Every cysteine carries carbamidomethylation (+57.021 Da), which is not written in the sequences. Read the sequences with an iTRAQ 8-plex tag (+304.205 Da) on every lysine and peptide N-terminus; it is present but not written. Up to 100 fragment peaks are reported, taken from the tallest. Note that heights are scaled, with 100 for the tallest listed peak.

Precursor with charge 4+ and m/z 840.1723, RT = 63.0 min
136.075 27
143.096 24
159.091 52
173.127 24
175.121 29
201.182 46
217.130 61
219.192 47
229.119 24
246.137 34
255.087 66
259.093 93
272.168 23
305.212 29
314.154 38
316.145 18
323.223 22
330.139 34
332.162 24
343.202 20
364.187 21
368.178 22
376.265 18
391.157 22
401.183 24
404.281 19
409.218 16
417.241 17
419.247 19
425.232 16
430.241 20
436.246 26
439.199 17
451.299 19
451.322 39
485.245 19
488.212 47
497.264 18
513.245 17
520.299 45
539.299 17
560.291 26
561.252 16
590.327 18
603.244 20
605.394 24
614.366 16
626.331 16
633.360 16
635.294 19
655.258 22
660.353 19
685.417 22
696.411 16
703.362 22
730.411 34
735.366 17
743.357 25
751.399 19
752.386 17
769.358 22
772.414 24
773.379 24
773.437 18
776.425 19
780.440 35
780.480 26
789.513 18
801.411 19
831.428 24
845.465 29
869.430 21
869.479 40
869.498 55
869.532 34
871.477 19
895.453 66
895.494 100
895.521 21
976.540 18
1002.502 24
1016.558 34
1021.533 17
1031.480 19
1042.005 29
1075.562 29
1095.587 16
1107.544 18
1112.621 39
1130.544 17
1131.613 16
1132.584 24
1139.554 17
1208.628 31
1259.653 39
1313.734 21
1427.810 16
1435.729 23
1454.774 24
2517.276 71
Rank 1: TNIFDPFSLDVWDPFQDFPSAALSAPR
Confidence in the match: 90%
Modifications: only the fixed ones
Molecular formula: C150[13C]7H225N36[15N]O45
Calculated mass: 3356.6660 Da
Precursor mass error: -1.8 ppm
Bonds covered: 12 of 26
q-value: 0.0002
Source protein: SHSP domain-containing protein (Ahy_A07g032017, A0A444YD22)
Location: 14-40
Residues whose order the peaks leave open: T1-N2, I3-D5, P6-D10, V11-D13, P14-F15, Q16-D17, P19-A21, A22-L23
Fragment matches:
* 175.12 = y1
* 272.17 = y2
* 343.20 = y3
* 430.24 = y4
* 614.37 = y6
* 869.48 = y9
* 1016.56 = y10
* 1259.65 = y12
* 752.39 = y14 2+
* 520.30 = b2
* 895.49 = b5
* 1454.77 = b10
* 1208.63 = b8-H2O
* 605.39 = a3
* 159.09 = Imm-W
* 305.21 = intact tag

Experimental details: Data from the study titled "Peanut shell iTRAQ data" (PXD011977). The sample was sourced from Arachis hypogaea. The protease used was trypsin. Instrument for these spectra: TripleTOF 5600.